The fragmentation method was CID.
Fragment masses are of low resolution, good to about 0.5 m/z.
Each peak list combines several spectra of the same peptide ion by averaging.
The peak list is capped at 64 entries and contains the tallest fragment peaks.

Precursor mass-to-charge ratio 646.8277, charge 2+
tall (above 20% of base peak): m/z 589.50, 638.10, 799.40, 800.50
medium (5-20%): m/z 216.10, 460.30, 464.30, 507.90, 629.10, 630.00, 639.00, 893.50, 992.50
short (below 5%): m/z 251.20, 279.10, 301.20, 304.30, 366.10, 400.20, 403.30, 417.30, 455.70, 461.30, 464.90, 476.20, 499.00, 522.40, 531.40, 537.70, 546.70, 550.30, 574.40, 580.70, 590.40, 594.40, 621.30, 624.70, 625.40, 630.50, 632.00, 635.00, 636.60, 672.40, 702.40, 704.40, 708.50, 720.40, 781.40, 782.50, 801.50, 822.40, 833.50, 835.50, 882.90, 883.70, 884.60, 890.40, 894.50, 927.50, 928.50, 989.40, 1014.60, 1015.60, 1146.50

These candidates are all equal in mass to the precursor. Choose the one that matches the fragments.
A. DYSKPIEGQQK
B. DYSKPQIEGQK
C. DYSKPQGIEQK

Best fit: A

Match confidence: 99%
Assigned peaks: y7 799.40, y5 or y10 2+ 589.50, y7 isotope 800.50, precursor-H2O 2+ 638.10, y4 460.30, y9 2+ 507.90, y8 2+ 464.30, a2 251.20, y9 1014.60, b3 366.10, b7 833.50, y8 927.50, y3 403.30, y7-NH3 782.50, y7-H2O 781.40, b2 279.10, b8 890.40, b4-H2O 476.20, y9 isotope 1015.60, b6 704.40, y8 isotope 928.50, y4 isotope 461.30